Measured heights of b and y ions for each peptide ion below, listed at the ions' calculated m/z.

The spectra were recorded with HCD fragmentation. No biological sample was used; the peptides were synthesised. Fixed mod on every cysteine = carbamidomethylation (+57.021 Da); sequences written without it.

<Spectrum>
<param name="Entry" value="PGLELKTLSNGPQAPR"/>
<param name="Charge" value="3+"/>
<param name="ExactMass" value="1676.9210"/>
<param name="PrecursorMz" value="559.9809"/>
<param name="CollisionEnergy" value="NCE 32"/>
<mz_values>155.081 175.119 268.166 272.172 284.664 313.174 343.209 370.221 397.208 426.763 471.267 510.292 527.301 555.811 568.320 584.825 604.338 625.342 638.387 641.367 705.889 739.385 752.412 762.431 790.941 826.417 939.501 1040.548 1053.594 1110.615</mz_values>
<intensity_values>96 36 35 45 64 24 53 6 46 8 32 41 11 6 95 26 6 100 20 30 23 55 8 20 61 62 33 41 7 6</intensity_values>
<ann>"b2" "y1" "b3" "y2" "y5++" "y6++" "y3" "b7++" "b4" "b8++" "y4" "b5" "b10++" "b11++" "y5" "y11++" "b12++" "y6" "b6" "y12++" "y13++" "y7" "b15++" "y14++" "y15++" "y8" "y9" "y10" "b10" "b11"</ann>
</Spectrum>

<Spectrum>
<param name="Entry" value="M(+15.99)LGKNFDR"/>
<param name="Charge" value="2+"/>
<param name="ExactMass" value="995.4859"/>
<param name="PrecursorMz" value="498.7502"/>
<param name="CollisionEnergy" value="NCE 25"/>
<mz_values>175.119 261.127 290.146 318.148 368.690 425.233 437.214 446.243 551.257 679.352 736.374 822.381 849.458</mz_values>
<intensity_values>48 34 3 6 19 9 11 3 39 13 100 33 12</intensity_values>
<ann>"y1" "b2" "y2" "b3" "y6++" "y7++" "y3" "b4" "y4" "y5" "y6" "b7" "y7"</ann>
</Spectrum>

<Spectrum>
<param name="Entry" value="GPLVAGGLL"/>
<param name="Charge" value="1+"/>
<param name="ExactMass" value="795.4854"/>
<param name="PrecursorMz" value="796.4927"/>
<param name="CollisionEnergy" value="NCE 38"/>
<mz_values>132.102 155.081 245.186 268.166 302.207 359.229 367.234 430.266 438.271 495.293 529.334 552.314 665.398</mz_values>
<intensity_values>2 92 6 100 1 1 13 1 4 3 1 3 1</intensity_values>
<ann>"y1" "b2" "y2" "b3" "y3" "y4" "b4" "y5" "b5" "b6" "y6" "b7" "b8"</ann>
</Spectrum>

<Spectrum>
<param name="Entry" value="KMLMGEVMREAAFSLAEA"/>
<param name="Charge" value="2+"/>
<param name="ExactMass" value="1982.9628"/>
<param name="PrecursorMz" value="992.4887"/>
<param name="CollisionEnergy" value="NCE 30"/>
<mz_values>219.098 260.143 290.135 373.227 403.219 490.251 504.267 561.289 637.319 638.814 674.333 690.331 708.356 747.867 789.400 791.383 847.925 883.444 920.440 947.965 1064.537 1076.541 1195.578 1205.584 1276.621 1294.646 1347.658 1480.710 1494.727</mz_values>
<intensity_values>9 9 10 18 5 7 13 3 3 9 28 11 3 41 9 79 68 100 8 70 7 5 9 7 11 8 10 10 7</intensity_values>
<ann>"y2" "b2" "y3" "b3" "y4" "y5" "b4" "b5" "y6" "b11++" "b12++" "b6" "y7" "b13++" "b7" "b14++" "b15++" "b16++" "b8" "b17++" "y10" "b9" "y11" "b10" "b11" "y12" "b12" "y14" "b13"</ann>
</Spectrum>

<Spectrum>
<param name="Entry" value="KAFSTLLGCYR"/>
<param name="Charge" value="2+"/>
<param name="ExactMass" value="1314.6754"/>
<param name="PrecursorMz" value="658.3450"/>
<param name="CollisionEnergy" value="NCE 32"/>
<mz_values>175.119 200.139 338.182 347.208 434.240 498.213 535.287 555.234 648.372 668.318 761.456 781.403 818.477 882.450 969.482 978.508 1116.551 1141.571 1187.588</mz_values>
<intensity_values>17 23 5 17 7 6 6 60 9 59 7 43 1 45 80 2 100 2 80</intensity_values>
<ann>"y1" "b2" "y2" "b3" "b4" "y3" "b5" "y4" "b6" "y5" "b7" "y6" "b8" "y7" "y8" "b9" "y9" "b10" "y10"</ann>
</Spectrum>

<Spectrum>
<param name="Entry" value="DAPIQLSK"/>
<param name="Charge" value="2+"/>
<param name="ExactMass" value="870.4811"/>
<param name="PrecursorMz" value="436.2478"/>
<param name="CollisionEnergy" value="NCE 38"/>
<mz_values>147.113 187.071 234.145 284.124 343.216 347.229 475.287 588.372 685.424</mz_values>
<intensity_values>100 40 60 6 11 44 42 32 18</intensity_values>
<ann>"y1" "b2" "y2" "b3" "y6++" "y3" "y4" "y5" "y6"</ann>
</Spectrum>

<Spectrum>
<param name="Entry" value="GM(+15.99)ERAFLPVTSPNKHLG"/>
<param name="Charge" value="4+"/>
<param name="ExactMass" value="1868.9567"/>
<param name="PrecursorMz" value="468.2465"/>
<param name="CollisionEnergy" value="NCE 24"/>
<mz_values>189.123 205.064 326.182 333.190 350.529 354.660 376.706 388.224 411.202 427.230 459.729 476.764 525.291 555.974 561.245 581.833 655.367 665.373 708.313 752.405 821.397 853.453</mz_values>
<intensity_values>5 1 1 2 35 8 2 1 9 5 4 6 100 11 3 5 1 6 23 3 11 6</intensity_values>
<ann>"y2" "b2" "y3" "y6++" "y10+++" "b6++" "y7++" "y11+++" "b7++" "y8++" "b8++" "y9++" "y10++" "y15+++" "b5" "y11++" "y12++" "y6" "b6" "y7" "b7" "y8"</ann>
</Spectrum>

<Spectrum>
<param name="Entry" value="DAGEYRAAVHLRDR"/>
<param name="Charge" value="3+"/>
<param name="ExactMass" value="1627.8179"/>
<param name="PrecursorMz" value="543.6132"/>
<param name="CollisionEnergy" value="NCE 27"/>
<mz_values>175.119 187.071 244.093 280.169 290.146 348.699 373.135 398.233 433.751 469.270 535.754 559.331 670.347 721.884 727.860</mz_values>
<intensity_values>100 15 4 4 4 9 3 2 2 8 9 4 12 5 96</intensity_values>
<ann>"y1" "b2" "b3" "y4++" "y2" "y5++" "b4" "y6++" "y7++" "y8++" "b10++" "y4" "b12++" "y12++" "b13++"</ann>
</Spectrum>

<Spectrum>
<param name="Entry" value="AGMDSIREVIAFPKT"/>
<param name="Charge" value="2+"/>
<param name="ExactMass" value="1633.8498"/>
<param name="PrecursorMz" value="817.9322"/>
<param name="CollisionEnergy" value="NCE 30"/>
<mz_values>120.066 248.160 260.106 345.213 375.133 430.700 480.234 492.282 536.776 563.319 572.295 630.869 645.829 676.403 688.383 694.356 731.350 753.903 758.403 775.471 782.414 860.393 904.514 959.461 1060.615 1072.546 1143.583 1290.651 1375.758</mz_values>
<intensity_values>1 11 1 80 1 2 7 13 6 7 6 5 1 2 1 1 1 1 1 1 1 3 1 9 1 14 34 100 1</intensity_values>
<ann>"y1" "y2" "b3" "y3" "b4" "b8++" "b9++" "y4" "b10++" "y5" "b11++" "y11++" "b12++" "y6" "y12++" "b13++" "b7" "y13++" "b14++" "y7" "y14++" "b8" "y8" "b9" "y9" "b10" "b11" "b12" "y12"</ann>
</Spectrum>

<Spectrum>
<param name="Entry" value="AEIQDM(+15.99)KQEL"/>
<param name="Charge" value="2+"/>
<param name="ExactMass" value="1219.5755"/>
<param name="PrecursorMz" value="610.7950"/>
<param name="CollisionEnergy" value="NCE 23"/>
<mz_values>132.102 201.087 261.145 314.171 389.203 442.230 454.213 480.726 510.755 517.298 545.248 557.257 575.276 664.333 704.292 779.360 832.387 907.419 960.445 1020.503 1089.488</mz_values>
<intensity_values>8 46 10 22 3 10 8 16 68 9 100 7 2 11 6 37 10 38 30 22 13</intensity_values>
<ann>"y1" "b2" "y2" "b3" "y3" "b4" "y7++" "b8++" "y8++" "y4" "b9++" "b5" "y9++" "y5" "b6" "y6" "b7" "y7" "b8" "y8" "b9"</ann>
</Spectrum>

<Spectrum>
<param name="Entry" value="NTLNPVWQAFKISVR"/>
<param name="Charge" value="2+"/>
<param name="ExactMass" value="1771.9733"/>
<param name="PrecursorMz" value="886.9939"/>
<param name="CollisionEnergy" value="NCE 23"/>
<mz_values>175.119 216.098 329.182 361.219 443.225 474.303 540.278 602.398 639.346 665.885 722.907 779.449 820.504 825.425 829.972 948.562 953.484 1024.521 1134.642 1330.763 1412.769 1444.806</mz_values>
<intensity_values>23 24 21 23 54 6 6 6 8 61 53 31 15 5 6 26 6 7 36 100 5 21</intensity_values>
<ann>"y1" "b2" "b3" "y3" "b4" "y4" "b5" "y5" "b6" "y11++" "y12++" "y13++" "y7" "b7" "y14++" "y8" "b8" "b9" "y9" "y11" "b12" "y12"</ann>
</Spectrum>

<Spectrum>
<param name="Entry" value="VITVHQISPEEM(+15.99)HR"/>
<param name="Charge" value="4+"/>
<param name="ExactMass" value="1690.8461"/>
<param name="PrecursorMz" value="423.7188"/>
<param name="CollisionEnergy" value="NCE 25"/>
<mz_values>156.593 175.119 213.160 230.110 275.671 294.632 312.178 314.207 407.679 427.200 451.195 459.213 460.223 493.905 507.737 531.600 571.767 588.256 640.296 689.830 690.845 717.298 740.354 814.351 901.383 1014.467 1142.526</mz_values>
<intensity_values>1 4 14 4 1 3 4 1 42 51 14 6 10 100 5 34 7 13 26 5 1 6 6 26 7 2 1</intensity_values>
<ann>"y2++" "y1" "b2" "y3++" "b5++" "y4++" "y2" "b3" "y6++" "y10+++" "y7++" "y3" "y11+++" "y12+++" "y8++" "y13+++" "y9++" "y4" "y10++" "y11++" "b12++" "y5" "y12++" "y6" "y7" "y8" "y9"</ann>
</Spectrum>

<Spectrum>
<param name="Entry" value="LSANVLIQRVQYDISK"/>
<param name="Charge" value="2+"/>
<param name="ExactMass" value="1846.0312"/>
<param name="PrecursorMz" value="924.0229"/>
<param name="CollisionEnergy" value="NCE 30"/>
<mz_values>147.113 201.123 234.145 347.229 386.203 462.256 485.272 598.356 625.319 681.891 750.912 753.378 788.446 823.965 852.446 995.600 1094.668 1136.606 1222.727 1249.690 1362.774 1385.790 1500.817 1613.901 1700.933</mz_values>
<intensity_values>20 18 100 39 27 24 26 29 29 6 28 20 31 27 8 7 21 34 29 37 44 8 60 37 9</intensity_values>
<ann>"y1" "b2" "y2" "y3" "b4" "y4" "b5" "b6" "y5" "y11++" "b13++" "y6" "y13++" "y14++" "y7" "b9" "b10" "y9" "b11" "y10" "y11" "b12" "b13" "b14" "b15"</ann>
</Spectrum>